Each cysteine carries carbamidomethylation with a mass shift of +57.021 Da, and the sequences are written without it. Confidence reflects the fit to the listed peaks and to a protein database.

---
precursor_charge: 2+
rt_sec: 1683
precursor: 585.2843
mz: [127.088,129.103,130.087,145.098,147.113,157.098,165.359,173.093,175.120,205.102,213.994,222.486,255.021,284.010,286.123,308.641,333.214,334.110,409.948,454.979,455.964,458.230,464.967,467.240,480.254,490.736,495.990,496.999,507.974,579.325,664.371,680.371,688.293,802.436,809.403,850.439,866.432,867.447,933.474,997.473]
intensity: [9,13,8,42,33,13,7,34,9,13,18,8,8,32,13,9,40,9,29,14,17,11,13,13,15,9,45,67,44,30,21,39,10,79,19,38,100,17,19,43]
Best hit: ATMGETVM(ox)SVK
Chance of being right: 99%
Modified residues: oxidation on M8; Calculated mass: 1168.5468 Da; Intensity explained: 52%; Backbone bonds with an ion: 8 of 10; Order taken from the database: A1-T2, S9-V10
What each peak is: 129.103 is y1-H2O | 130.087 is y1-NH3 | 145.098 is a2 | 147.113 is y1 | 173.093 is b2 | 286.123 is b3-H2O | 333.214 is y3 | 480.254 is y4 | 579.325 is y5 | 680.371 is y6 | 802.436 is y8-CH4SO | 809.403 is y7 | 866.432 is y8 | 933.474 is y9-CH4SO | 997.473 is y9

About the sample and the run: The biological source of the sample is Homo sapiens. Fragmentation: HCD.